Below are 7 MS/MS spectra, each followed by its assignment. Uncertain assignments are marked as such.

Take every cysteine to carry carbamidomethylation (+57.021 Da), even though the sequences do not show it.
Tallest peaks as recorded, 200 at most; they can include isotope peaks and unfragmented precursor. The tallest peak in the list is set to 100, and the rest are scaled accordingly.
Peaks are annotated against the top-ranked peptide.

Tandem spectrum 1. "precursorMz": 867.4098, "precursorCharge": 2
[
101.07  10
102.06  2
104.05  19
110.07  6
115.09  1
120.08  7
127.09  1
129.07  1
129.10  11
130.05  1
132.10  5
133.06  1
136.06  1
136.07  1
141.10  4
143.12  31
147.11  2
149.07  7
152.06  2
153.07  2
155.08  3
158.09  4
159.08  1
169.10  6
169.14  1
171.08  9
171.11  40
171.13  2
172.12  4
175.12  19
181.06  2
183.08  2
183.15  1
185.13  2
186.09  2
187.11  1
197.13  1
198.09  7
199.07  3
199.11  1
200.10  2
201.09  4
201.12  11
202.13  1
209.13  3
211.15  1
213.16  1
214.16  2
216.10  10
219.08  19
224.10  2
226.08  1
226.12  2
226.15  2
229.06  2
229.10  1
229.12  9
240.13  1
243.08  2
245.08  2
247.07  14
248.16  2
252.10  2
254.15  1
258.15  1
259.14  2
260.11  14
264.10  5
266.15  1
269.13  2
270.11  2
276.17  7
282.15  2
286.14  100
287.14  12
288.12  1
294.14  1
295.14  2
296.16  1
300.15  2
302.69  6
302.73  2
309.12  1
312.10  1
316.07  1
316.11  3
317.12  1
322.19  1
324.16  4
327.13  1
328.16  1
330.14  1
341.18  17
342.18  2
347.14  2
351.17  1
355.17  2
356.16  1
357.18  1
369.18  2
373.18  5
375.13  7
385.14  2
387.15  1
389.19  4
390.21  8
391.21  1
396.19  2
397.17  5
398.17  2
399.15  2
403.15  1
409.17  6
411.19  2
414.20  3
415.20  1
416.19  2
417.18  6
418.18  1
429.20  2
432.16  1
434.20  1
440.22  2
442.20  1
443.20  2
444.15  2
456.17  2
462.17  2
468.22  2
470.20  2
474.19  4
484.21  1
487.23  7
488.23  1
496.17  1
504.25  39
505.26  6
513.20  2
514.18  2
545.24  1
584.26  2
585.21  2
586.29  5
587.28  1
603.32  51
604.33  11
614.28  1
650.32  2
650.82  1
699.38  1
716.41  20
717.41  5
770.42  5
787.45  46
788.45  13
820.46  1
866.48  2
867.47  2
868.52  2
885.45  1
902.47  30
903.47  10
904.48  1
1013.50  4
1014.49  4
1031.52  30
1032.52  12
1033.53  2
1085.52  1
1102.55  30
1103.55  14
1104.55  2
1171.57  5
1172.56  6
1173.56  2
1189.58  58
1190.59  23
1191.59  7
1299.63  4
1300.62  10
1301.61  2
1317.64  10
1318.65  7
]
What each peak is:
| m/z | ion |
|---|---|
| 286.14 | b3 |
| 1189.58 | y11 |
| 603.32 | y5 |
| 787.45 | y7 |
| 171.11 | b2 |
| 504.25 | y4 |
| 143.12 | a2 |
| 1031.52 | y9 |
| 1102.55 | y10 |
| 902.47 | y8 |
| 1190.59 | y11 M+1 |
| 716.41 | y6 |
| 175.12 | y1 |
| 104.05 | imm M |
| 219.08 | int DM-CO |
| 1103.55 | y10 M+1 |
| 247.07 | int DM |
| 260.11 | int MQ |
| 788.45 | y7 M+1 |
| 1032.52 | y9 M+1 |
| 287.14 | b3 M+1 |
| 604.33 | y5 M+1 |
| 201.12 | int LD-CO |
| 903.47 | y8 M+1 |
| 1317.64 | y12 |
| 1300.62 | y12-NH3 |
| 101.07 | imm Q |
| 216.10 | int QS |
| 229.12 | int LD |
| 390.21 | y3 |
| 276.17 | y2 |
| 375.13 | int DMQ |
| 487.23 | y4-NH3 |
| 1191.59 | y11 M+2 |
| 198.09 | int QS-H2O |
| 505.26 | y4 M+1 |
| 1172.56 | y11-NH3 |
| 417.18 | b4 |
| 1171.57 | y11-H2O |
| 717.41 | y6 M+1 |
| 373.18 | y3-NH3 |
| 586.29 | y5-NH3 |
| 770.42 | y7-NH3 |
| 1299.63 | y12-H2O |
| 389.19 | a4 |
| 1014.49 | y9-NH3 |
| 172.12 | b2 M+1 |
| 1013.50 | y9-H2O |
| 158.09 | y1-NH3 |
| 201.09 | int AE |
| 316.11 | int AED |
| 270.11 | int SAE-H2O |
| 183.08 | int AE-H2O |
| 259.14 | y2-NH3 |
| 650.32 | y12-H2O^2+ |
| 347.14 | int MQS |
| 300.15 | int DAI |
| 185.13 | int AI |
| 1301.61 | y12-NH3 M+1 |
| 102.06 | imm E |
| 1173.56 | y11-NH3 M+1 |
| 245.08 | int ED |
| 1033.53 | y9 M+2 |
| 391.21 | y3 M+1 |
| 1085.52 | y10-NH3 |
| 159.08 | int SA |
| 885.45 | y8-NH3 |
| 545.24 | b5 |
| 699.38 | y6-NH3 |
| 288.12 | int SAE |
| 330.14 | int NNT |
| 488.23 | y4-NH3 M+1 |
| 904.48 | y8 M+2 |
| 650.82 | y12-H2O^2+ M+1 |
| 213.16 | int IV |
| 403.15 | int SAED |
| 202.13 | int LD-CO M+1 |
| 258.15 | a3 |
Possible identities:
#1 GLDMQSAEDAIVNNTR: 99%
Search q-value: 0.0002

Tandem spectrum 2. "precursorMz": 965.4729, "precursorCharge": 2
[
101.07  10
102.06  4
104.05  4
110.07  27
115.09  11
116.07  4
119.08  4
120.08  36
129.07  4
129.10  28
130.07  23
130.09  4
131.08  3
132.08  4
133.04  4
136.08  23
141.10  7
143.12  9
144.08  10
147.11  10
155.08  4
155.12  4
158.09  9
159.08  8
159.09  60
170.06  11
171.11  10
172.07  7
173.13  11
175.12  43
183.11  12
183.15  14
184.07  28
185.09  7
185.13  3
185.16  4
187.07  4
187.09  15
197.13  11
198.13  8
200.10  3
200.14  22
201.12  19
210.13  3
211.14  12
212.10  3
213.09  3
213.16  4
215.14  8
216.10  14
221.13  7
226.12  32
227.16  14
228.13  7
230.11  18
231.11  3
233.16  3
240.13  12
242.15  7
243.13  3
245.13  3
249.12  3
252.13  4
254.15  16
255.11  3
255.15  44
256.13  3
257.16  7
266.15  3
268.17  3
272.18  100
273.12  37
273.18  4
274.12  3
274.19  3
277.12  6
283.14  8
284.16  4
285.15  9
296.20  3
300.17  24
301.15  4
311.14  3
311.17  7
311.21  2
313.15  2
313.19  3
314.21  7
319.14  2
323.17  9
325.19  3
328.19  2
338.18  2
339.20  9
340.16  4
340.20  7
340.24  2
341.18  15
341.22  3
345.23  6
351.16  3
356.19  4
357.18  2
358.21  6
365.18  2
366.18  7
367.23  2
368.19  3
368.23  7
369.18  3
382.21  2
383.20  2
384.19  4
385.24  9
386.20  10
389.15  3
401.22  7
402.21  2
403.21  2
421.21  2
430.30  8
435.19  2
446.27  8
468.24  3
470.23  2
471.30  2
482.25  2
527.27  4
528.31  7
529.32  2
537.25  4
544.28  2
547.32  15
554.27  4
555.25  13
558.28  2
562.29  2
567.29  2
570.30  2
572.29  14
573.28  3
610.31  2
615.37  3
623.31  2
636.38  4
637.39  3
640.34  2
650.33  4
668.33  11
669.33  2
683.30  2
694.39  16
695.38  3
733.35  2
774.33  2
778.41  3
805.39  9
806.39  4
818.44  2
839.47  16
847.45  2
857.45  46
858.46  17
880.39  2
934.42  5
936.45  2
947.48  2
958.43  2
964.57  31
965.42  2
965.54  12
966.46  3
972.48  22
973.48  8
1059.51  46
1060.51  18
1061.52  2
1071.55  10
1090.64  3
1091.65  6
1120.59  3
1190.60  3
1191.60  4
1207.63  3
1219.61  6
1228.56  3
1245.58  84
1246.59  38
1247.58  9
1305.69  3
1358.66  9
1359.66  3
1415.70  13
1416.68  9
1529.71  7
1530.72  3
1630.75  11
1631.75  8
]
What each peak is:
| m/z | ion |
|---|---|
| 272.18 | a2 |
| 1245.58 | y10 |
| 159.09 | imm W |
| 857.45 | y7 |
| 1059.51 | y9 |
| 175.12 | y1 |
| 1246.59 | y10 M+1 |
| 273.12 | int TNG |
| 120.08 | imm F |
| 300.17 | b2 |
| 136.08 | imm Y |
| 972.48 | y8 |
| 1060.51 | y9 M+1 |
| 858.46 | y7 M+1 |
| 694.39 | y6 |
| 547.32 | y5 |
| 216.10 | int TN |
| 572.29 | b5 |
| 1415.70 | y12 |
| 555.25 | b5-NH3 |
| 1630.75 | y14 |
| 197.13 | int IT-H2O |
| 668.33 | b6-NH3 |
| 171.11 | int GI |
| 386.20 | int ITNG |
| 1358.66 | y11 |
| 285.15 | int NGI |
| 143.12 | int GI-CO |
| 158.09 | y1-NH3 |
| 973.48 | y8 M+1 |
| 446.27 | y4 |
| 283.14 | int YF-CO |
| 1631.75 | y14 M+1 |
| 215.14 | int IT |
| 172.07 | int NG |
| 401.22 | b3 |
| 257.16 | y2-NH3 |
| 221.13 | int FT-CO |
| 1529.71 | y13 |
| 345.23 | y3 |
| 273.18 | a2 M+1 |
| 554.27 | b5-H2O |
| 1228.56 | y10-NH3 |
| 274.12 | int WS |
| 1359.66 | y11 M+1 |
| 231.11 | int FT-H2O |
| 255.11 | int TNG-H2O |
| 389.15 | int WSD |
| 249.12 | int FT |
| 274.19 | y2 |
| 1530.72 | y13 M+1 |
| 311.14 | int YF |
| 328.19 | y3-NH3 |
| 421.21 | int FTTA |
Possible identities:
#1 WITNGIWSDYFTTAVR: 99%
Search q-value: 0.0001

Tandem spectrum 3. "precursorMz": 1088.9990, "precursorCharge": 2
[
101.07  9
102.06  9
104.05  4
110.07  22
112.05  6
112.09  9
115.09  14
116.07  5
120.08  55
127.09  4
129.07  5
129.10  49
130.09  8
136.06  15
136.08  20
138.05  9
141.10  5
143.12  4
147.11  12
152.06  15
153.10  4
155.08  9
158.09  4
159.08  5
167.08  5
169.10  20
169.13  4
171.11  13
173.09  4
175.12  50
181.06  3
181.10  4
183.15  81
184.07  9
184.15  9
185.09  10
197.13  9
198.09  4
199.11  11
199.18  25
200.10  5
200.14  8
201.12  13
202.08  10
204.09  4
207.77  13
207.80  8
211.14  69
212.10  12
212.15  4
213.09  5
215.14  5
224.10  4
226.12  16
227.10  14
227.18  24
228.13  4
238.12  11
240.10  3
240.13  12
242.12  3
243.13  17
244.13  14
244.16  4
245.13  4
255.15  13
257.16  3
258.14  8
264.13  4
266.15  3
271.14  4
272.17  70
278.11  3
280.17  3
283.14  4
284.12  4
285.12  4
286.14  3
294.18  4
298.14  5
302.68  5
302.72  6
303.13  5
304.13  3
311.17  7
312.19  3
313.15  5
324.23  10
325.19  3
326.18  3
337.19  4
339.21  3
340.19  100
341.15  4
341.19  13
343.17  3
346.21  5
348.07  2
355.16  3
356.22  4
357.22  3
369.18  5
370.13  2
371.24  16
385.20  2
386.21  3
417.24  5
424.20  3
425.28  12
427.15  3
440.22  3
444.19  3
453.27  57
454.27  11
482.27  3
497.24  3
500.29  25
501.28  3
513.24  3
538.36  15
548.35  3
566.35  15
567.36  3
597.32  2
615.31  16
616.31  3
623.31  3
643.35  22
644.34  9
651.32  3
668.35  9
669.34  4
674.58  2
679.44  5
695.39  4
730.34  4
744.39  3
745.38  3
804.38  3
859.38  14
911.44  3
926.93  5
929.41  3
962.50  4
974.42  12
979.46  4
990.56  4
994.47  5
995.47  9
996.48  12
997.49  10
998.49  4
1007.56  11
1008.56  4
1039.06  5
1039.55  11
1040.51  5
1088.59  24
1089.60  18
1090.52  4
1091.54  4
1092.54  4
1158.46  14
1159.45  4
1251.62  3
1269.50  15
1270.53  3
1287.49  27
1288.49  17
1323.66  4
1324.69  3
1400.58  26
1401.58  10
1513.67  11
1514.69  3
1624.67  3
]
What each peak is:
| m/z | ion |
|---|---|
| 340.19 | int PLE |
| 272.17 | y2 |
| 453.27 | int LPLE |
| 175.12 | y1 |
| 1287.49 | y11-H3PO4 |
| 1400.58 | y12-H3PO4 |
| 500.29 | y4 |
| 199.18 | a2 |
| 227.18 | b2 |
| 1288.49 | y11-H3PO4 M+1 |
| 371.24 | y3 |
| 615.31 | y5 |
| 566.35 | b5 |
| 538.36 | a5 |
| 859.38 | y7 |
| 1158.46 | y10-H3PO4 |
| 341.19 | int PLE M+1 |
| 255.15 | y2-NH3 |
| 974.42 | y8 |
| 454.27 | int LPLE M+1 |
| 1513.67 | y13-H3PO4 |
| 1401.58 | y12-H3PO4 M+1 |
| 324.23 | b3 |
| 102.06 | imm E |
| 112.09 | imm R-NH3 |
| 926.93 | y16-H3PO4^2+ |
| 679.44 | b6 |
| 356.22 | int LEL |
| 730.34 | y6 |
| 158.09 | y1-NH3 |
| 1159.45 | y10-H3PO4 M+1 |
| 482.27 | y4-H2O |
| 548.35 | b5-H2O |
| 616.31 | y5 M+1 |
| 501.28 | y4 M+1 |
| 567.36 | b5 M+1 |
Possible identities:
#1 LLPLELLES(+79.97)DDEDDEVPR: 98%
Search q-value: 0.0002

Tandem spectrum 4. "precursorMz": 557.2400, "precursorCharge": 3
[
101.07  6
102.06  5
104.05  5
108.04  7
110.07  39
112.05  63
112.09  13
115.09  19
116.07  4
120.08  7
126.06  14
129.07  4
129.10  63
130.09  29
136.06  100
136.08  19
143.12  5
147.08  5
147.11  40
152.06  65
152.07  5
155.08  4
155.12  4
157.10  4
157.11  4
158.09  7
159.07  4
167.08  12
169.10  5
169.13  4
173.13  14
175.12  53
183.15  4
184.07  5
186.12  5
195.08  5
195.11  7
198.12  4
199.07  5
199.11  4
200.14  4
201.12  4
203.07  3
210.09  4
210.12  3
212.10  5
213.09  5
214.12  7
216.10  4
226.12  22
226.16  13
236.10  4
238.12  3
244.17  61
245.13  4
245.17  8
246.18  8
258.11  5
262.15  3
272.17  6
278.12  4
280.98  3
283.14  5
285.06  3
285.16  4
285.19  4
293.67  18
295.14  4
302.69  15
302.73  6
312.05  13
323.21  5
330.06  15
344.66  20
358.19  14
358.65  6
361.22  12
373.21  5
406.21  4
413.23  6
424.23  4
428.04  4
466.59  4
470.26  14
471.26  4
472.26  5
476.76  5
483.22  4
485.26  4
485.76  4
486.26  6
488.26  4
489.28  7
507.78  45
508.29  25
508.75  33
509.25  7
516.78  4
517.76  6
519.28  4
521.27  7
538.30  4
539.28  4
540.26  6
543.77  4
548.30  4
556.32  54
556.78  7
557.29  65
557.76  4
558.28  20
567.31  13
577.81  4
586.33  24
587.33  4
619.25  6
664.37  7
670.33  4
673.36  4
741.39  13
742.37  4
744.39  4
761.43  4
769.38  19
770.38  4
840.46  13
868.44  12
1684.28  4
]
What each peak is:
| m/z | ion |
|---|---|
| 175.12 | y1 |
| 586.33 | y5 |
| 293.67 | y5^2+ |
| 112.09 | imm R-NH3 |
| 361.22 | y3 |
| 158.09 | y1-NH3 |
| 489.28 | y4 |
| 101.07 | imm Q |
| 102.06 | imm E |
| 472.26 | y4-NH3 |
| 673.36 | y6 |
| 157.11 | y1-H2O |
| 587.33 | y5 M+1 |
| 245.13 | y2-NH3 |
| 744.39 | y7 |
| 285.16 | y5-NH3^2+ |
| 262.15 | y2 |
Possible identities:
#1 SGLQEDS(+79.97)EASPQVSR: 70%
#2 SGLQEDSEAS(+79.97)PQVSR: 10%
#3 S(+79.97)GLQEDSEASPQVSR: 10%
These differ only in where the modification sits.

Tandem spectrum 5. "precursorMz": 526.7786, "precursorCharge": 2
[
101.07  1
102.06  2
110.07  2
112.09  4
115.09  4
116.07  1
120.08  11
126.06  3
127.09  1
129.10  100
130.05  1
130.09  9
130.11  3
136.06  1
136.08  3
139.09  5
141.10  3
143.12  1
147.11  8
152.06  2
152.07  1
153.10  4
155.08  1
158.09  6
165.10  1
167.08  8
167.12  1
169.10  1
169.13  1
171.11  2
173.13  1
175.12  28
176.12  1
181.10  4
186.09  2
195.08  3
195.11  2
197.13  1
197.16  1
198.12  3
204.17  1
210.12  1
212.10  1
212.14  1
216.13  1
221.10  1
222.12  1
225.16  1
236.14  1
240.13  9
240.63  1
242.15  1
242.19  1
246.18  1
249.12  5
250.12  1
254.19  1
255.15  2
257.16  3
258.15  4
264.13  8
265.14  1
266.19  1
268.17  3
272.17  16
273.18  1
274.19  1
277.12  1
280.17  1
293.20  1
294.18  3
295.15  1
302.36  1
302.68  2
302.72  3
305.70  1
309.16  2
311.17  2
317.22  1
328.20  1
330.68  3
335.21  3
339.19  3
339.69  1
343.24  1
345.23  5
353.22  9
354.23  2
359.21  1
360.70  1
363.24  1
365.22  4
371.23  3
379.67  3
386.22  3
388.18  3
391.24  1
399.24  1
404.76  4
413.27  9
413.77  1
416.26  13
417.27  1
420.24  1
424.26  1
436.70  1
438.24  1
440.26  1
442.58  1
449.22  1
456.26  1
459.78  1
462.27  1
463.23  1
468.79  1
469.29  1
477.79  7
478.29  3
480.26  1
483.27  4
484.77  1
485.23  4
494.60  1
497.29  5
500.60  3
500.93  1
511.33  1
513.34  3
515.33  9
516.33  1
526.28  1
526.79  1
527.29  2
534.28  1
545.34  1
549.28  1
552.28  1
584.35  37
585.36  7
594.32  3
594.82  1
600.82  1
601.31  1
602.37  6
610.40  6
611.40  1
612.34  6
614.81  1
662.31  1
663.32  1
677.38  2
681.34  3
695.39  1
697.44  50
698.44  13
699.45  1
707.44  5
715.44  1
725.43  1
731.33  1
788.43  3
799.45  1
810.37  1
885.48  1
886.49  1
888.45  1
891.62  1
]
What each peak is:
| m/z | ion |
|---|---|
| 697.44 | y7-H3PO4 |
| 584.35 | y6-H3PO4 |
| 175.12 | y1 |
| 416.26 | y4 |
| 698.44 | y7-H3PO4 M+1 |
| 515.33 | y5 |
| 240.13 | b2-H2O |
| 413.27 | y8-H3PO4^2+ |
| 353.22 | b3-H2O |
| 477.79 | precursor-H3PO4^2+ |
| 585.36 | y6-H3PO4 M+1 |
| 158.09 | y1-NH3 |
| 345.23 | y3 |
| 258.15 | b2 |
| 112.09 | imm R-NH3 |
| 478.29 | precursor-H3PO4^2+ M+1 |
| 257.16 | y2-NH3 |
| 371.23 | b3 |
| 102.06 | a1 |
| 354.23 | b3-H2O M+1 |
| 328.20 | y3-NH3 |
| 699.45 | y7-H3PO4 M+2 |
| 399.24 | y4-NH3 |
| 417.27 | y4 M+1 |
| 516.33 | y5 M+1 |
| 413.77 | y8-H3PO4^2+ M+1 |
| 130.05 | b1 |
| 343.24 | a3 |
| 242.15 | int VAA |
| 274.19 | y2 |
| 176.12 | y1 M+1 |
Possible identities:
#1 (+42.01)-SKIS(+79.97)VAAVR: 99%
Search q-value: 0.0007

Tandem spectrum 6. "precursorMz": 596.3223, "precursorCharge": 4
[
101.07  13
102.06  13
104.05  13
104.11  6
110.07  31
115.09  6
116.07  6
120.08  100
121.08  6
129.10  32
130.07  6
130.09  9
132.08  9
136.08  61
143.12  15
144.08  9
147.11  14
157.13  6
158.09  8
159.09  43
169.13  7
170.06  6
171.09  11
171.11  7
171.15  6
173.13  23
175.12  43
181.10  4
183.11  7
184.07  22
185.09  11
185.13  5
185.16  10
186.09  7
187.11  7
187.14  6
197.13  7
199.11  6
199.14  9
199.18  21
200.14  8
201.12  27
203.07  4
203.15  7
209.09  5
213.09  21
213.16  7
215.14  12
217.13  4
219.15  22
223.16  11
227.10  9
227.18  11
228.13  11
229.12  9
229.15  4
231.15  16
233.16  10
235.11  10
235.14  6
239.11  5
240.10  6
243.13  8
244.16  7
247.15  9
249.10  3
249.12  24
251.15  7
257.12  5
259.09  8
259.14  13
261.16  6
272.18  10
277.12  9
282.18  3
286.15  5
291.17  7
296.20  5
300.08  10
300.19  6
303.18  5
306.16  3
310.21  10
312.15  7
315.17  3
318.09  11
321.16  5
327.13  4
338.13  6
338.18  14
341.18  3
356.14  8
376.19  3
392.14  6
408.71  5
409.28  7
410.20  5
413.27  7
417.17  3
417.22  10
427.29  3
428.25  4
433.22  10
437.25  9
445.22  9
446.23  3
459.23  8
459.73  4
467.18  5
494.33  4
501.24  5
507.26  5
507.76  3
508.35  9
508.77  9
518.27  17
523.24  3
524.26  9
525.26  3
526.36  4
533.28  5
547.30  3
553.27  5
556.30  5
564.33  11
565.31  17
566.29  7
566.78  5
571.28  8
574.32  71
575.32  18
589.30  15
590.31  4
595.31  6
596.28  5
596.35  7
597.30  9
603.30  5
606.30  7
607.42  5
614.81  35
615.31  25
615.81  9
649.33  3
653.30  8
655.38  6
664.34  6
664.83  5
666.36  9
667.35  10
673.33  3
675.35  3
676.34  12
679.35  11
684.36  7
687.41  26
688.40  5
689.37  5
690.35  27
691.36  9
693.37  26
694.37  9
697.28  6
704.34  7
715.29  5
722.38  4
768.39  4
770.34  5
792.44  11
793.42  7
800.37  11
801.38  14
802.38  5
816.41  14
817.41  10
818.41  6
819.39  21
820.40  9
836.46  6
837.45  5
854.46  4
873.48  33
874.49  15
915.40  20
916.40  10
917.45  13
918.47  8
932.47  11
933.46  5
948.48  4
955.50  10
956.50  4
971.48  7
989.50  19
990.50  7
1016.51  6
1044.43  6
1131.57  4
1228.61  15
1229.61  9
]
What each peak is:
| m/z | ion |
|---|---|
| 120.08 | imm F |
| 175.12 | y1 |
| 614.81 | y10^2+ |
| 110.07 | imm H |
| 615.31 | y10^2+ M+1 |
| 199.18 | a2 |
| 1228.61 | y10 |
| 816.41 | y6 |
| 338.18 | int VTH |
| 917.45 | y7 |
| 318.09 | int DSD |
| 227.18 | b2 |
| 679.35 | y5 |
| 564.33 | y4 |
| 817.41 | y6 M+1 |
| 310.21 | b3-H2O |
| 300.08 | int DSD-H2O |
| 508.35 | b5-H2O |
| 615.81 | y10^2+ M+2 |
| 508.77 | y8^2+ |
| 1229.61 | y10 M+1 |
| 459.23 | y7^2+ |
| 158.09 | y1-NH3 |
| 409.28 | b4-H2O |
| 566.29 | y9^2+ |
| 312.15 | int DVP |
| 606.30 | y10-NH3^2+ |
| 413.27 | int LTVV |
| 300.19 | int TVV |
| 664.34 | y11^2+ |
| 818.41 | y6 M+2 |
| 121.08 | imm F M+1 |
| 1016.51 | y8 |
| 607.42 | b6-H2O |
| 410.20 | y10^3+ |
| 408.71 | y6^2+ |
| 217.13 | y3-NH3^2+ |
| 526.36 | b5 |
| 459.73 | y7^2+ M+1 |
| 1131.57 | y9 |
| 427.29 | b4 |
| 282.18 | int TVV-H2O |
| 547.30 | y4-NH3 |
Possible identities:
#1 LLTVVVIDSDVPDVTHDNFKR: 90%
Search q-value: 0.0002

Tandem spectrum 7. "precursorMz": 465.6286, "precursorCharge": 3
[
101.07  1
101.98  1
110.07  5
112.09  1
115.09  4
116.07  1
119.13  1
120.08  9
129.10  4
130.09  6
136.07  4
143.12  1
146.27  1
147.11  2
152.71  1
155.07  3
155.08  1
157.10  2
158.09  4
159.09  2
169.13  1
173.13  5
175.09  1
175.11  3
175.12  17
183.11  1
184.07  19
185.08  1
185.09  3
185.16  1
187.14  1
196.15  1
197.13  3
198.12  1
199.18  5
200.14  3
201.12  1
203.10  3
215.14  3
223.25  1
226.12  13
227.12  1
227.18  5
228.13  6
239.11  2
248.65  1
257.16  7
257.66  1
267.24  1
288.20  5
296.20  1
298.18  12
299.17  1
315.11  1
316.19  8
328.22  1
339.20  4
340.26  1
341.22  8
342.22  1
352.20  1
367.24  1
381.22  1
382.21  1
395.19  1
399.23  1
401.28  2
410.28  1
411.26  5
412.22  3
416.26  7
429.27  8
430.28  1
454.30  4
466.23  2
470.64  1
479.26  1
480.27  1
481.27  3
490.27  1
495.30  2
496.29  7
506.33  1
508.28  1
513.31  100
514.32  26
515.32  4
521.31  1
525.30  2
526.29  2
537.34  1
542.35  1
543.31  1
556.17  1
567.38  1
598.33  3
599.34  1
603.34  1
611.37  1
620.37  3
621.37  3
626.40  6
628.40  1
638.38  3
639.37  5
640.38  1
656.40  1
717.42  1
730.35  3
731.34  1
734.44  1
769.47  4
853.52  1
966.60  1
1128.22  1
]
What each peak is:
| m/z | ion |
|---|---|
| 513.31 | y4 |
| 514.32 | y4 M+1 |
| 175.12 | y1 |
| 226.12 | int PQ |
| 298.18 | b3-H2O |
| 341.22 | int ILN |
| 429.27 | b4 |
| 316.19 | b3 |
| 257.16 | y4^2+ |
| 416.26 | y3 |
| 496.29 | y4-NH3 |
| 228.13 | int LN |
| 626.40 | y5 |
| 639.37 | b6-NH3 |
| 199.18 | int LI-CO |
| 288.20 | y2 |
| 411.26 | b4-H2O |
| 227.18 | int LI |
| 454.30 | int LILN |
| 158.09 | y1-NH3 |
| 339.20 | int LPQ |
| 769.47 | b7 |
| 515.32 | y4 M+2 |
| 203.10 | b2 |
| 215.14 | int TL |
| 200.14 | int LN-CO |
| 185.09 | b2-H2O |
| 197.13 | int TL-H2O |
| 175.11 | a2 |
| 401.28 | a4 |
| 198.12 | int PQ-CO |
| 328.22 | int TLI |
| 430.28 | b4 M+1 |
| 542.35 | b5 |
| 399.23 | y3-NH3 |
| 227.12 | int PQ M+1 |
| 340.26 | int LIL |
| 628.40 | a6 |
| 187.14 | int TL-CO |
| 257.66 | y4^2+ M+1 |
| 656.40 | b6 |
| 342.22 | int ILN M+1 |
| 966.60 | y8 |
| 853.52 | y7 |
| 248.65 | y4-NH3^2+ |
| 112.09 | imm R-NH3 |
| 101.07 | imm Q |
Possible identities:
#1 TTLILNLLPQLR: 99%
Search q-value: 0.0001

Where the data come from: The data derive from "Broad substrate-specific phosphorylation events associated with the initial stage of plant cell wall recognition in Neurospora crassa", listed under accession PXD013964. Species of origin: Neurospora crassa. Digestion protease: trypsin. Acquired on Q Exactive.